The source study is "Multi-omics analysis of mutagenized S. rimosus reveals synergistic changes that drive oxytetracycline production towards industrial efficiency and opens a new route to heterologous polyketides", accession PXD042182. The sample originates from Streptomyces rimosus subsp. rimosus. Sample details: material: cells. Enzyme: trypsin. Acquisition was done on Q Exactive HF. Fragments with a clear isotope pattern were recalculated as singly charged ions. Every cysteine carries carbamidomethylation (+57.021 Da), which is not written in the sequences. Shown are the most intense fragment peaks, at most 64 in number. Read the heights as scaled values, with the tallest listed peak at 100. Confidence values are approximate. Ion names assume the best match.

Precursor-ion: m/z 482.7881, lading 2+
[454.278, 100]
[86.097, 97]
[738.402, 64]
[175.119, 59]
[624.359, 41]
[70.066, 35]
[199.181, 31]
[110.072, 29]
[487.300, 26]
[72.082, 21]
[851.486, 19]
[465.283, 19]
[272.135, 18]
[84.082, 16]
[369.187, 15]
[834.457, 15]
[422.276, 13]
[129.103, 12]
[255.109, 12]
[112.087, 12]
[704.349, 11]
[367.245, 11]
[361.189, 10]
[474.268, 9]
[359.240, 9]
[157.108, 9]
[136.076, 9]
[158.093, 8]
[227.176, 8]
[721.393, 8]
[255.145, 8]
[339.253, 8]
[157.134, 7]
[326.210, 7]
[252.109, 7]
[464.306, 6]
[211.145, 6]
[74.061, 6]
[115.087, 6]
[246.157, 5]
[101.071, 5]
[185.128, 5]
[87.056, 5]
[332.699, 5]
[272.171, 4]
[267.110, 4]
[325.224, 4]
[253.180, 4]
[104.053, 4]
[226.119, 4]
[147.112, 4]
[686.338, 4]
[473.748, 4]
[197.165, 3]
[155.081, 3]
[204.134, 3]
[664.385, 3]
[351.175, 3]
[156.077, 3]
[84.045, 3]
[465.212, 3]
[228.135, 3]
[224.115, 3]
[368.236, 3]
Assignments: 175.12 = y1 +R; 246.16 = y2 +A; 359.24 = y3 +I; 487.30 = y4 +Q; 624.36 = y5 +H; 738.40 = y6 +N; 851.49 = y7 +L; 227.18 = b2 +LL; 157.11 = y1-H2O; 158.09 = y1-NH3; 361.19 = y6-NH3++; 834.46 = y7-NH3; 199.18 = a2; 157.13 = internal IA-CO; 185.13 = internal IA; 224.12 = internal NH-CO; 228.14 = internal LN; 252.11 = internal NH; 84.05 = immonium Q-NH3; 86.10 = immonium L/I; 87.06 = immonium N; 101.07 = immonium Q; 110.07 = immonium H; 112.09 = immonium R-NH3
Potential peptides:
* LLNHQIAR (confidence 0.99)
Mods: none
Error: +0.3 ppm
Cleavages seen: 7 of 7
From protein: Cyclopropane-fatty-acyl-phospholipid synthase (cfa1, A0ABY3Z6H0)
Location: 304-311
Species: Streptomyces rimosus
Precursor neutral mass: 963.562 Da